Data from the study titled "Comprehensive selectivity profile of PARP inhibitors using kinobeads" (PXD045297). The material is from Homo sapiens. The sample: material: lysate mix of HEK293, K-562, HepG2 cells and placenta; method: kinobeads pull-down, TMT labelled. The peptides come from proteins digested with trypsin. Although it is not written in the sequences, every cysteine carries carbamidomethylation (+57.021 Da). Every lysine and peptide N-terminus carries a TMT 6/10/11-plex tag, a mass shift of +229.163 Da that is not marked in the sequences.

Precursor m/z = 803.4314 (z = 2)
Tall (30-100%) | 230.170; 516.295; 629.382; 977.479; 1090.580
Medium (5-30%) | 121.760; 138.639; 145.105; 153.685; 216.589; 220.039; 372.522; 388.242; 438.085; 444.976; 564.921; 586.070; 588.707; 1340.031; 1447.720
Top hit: TGQLPYSNINNR
Confidence: 0.65
Competing matches: other 0.35
Measured neutral mass: 1604.848 Da
Annotated peaks: 977.479 is y8 | 388.242 is b2 | 516.295 is b3 | 629.382 is b4 | 1090.580 is b8 | 230.170 is tag ion